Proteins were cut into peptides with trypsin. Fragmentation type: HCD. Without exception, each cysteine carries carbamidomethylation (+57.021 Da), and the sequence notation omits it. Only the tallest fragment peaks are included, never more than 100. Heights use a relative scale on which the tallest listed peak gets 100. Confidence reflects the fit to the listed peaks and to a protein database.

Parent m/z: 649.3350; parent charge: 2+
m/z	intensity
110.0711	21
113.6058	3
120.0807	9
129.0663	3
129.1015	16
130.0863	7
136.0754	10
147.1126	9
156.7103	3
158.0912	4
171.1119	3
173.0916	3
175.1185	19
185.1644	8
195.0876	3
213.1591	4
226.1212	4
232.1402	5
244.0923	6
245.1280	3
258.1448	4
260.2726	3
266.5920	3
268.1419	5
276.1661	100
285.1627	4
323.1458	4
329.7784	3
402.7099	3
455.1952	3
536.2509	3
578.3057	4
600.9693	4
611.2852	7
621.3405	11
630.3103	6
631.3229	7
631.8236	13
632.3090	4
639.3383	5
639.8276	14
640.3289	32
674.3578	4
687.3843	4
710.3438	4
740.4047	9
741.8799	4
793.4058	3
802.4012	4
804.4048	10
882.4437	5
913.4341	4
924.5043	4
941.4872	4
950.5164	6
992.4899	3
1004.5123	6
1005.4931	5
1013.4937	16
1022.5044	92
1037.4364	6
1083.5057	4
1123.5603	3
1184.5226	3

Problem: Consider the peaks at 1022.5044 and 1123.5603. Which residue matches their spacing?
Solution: Observed 101.0559, residue mass 101.0477, matched to threonine (T).

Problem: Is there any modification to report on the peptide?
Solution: None.

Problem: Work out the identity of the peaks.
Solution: y1 +R 175.1185 | y2 +T 276.1661 | y5 +GYD 611.2852 | y6 +V 710.3438 | y9 +GFV 1013.4937 | b2 +QR 285.1627 | b6 687.3843 | b9 +GYD 1022.5044 | b10 +T 1123.5603 | y1-NH3 158.0912 | y4-H2O 536.2509 | b2-NH3 268.1419 | b9-H2O 1004.5123 | b9-NH3 1005.4931 | precursor-H2O^2 640.3289 | imm. F 120.0807 | imm. Y 136.0754

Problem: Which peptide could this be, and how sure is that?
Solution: QRGFVVGYDTR (99%)

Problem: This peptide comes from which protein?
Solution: Glucose 1,6-bisphosphate synthase (PGM2L1, Q6PCE3, Homo sapiens), residues 108 to 118; it is shared, with other genes numbering 1.